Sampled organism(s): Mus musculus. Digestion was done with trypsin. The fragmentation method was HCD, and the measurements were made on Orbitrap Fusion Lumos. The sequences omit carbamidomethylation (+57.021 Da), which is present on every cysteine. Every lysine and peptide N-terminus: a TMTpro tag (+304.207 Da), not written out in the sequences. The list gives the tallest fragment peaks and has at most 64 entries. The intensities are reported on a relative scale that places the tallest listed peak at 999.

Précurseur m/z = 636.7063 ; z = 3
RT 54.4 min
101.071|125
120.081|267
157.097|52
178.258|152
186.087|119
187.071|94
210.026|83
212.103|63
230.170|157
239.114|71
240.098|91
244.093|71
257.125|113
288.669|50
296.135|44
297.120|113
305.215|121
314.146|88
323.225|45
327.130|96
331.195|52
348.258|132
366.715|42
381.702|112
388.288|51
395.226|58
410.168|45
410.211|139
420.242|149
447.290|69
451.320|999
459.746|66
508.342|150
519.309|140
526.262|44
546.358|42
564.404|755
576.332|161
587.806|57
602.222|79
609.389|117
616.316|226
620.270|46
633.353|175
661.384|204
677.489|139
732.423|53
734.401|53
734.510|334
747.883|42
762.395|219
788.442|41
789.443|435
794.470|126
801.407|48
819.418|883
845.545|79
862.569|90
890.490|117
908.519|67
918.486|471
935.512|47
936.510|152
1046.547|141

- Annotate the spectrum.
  {"immonium Q": 101.071, "int VG": 157.097, "int QG": 186.087, "int GE": 187.071, "int GGE": 244.093, "int QQ": 257.125, "tag ion": 305.215, "int QQG": 314.146, "b1+": 420.242, "y1+": 451.320, "b2+": 519.309, "y2+": 564.404, "b3+": 576.332, "b4+": 633.353, "y3+": 677.489, "a5+": 734.401, "y4+": 734.510, "b5+": 762.395, "b6-H2O+": 801.407, "b6+": 819.418, "y5-NH3+": 845.545, "y5+": 862.569, "a7+": 890.490, "b7+": 918.486, "b8+": 1046.547}

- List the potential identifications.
  DVGGEGVQQGLLK
How sure: 0.99

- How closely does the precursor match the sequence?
  The computed m/z is 636.7064; the error is therefore -0.1 ppm.

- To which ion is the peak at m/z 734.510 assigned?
  The m/z 734.510 peak is y4+, meaning the last 4 residues (GLLK), charge 1+.

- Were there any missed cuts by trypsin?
  There are none.